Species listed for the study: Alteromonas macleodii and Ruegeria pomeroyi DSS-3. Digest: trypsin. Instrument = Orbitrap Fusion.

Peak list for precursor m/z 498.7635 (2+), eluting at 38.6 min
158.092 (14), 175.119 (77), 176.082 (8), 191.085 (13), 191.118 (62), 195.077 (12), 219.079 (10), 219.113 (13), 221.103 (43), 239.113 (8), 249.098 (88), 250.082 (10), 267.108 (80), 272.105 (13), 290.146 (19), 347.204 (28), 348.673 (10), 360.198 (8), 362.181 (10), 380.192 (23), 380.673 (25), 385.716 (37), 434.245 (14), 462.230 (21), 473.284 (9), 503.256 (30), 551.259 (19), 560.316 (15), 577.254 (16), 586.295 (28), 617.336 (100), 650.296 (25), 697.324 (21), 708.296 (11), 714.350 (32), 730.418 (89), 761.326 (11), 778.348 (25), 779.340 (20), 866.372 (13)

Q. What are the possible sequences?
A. {"EHLGSIANR": "99%"}

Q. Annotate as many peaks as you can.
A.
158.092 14 y1-NH3
175.119 77 y1
176.082 8 ?
191.085 13 ?
191.118 62 ?
195.077 12 ?
219.079 10 ?
219.113 13 b4 2+
221.103 43 ?
239.113 8 a2
249.098 88 b2-H2O
250.082 10 ?
267.108 80 b2
272.105 13 ?
290.146 19 ?
347.204 28 ?
348.673 10 ?
360.198 8 y3
362.181 10 b3-H2O
380.192 23 b3
380.673 25 ?
385.716 37 ?
434.245 14 y8 2+
462.230 21 ?
473.284 9 y4
503.256 30 ?
551.259 19 ?
560.316 15 y5
577.254 16 ?
586.295 28 ?
617.336 100 y6
650.296 25 ?
697.324 21 ?
708.296 11 ?
714.350 32 ?
730.418 89 y7
761.326 11 ?
778.348 25 ?
779.340 20 ?
866.372 13 ?

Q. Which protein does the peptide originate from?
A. Uncharacterized protein (SPO1046, Q5LUK8, Ruegeria pomeroyi), residues 120 to 128.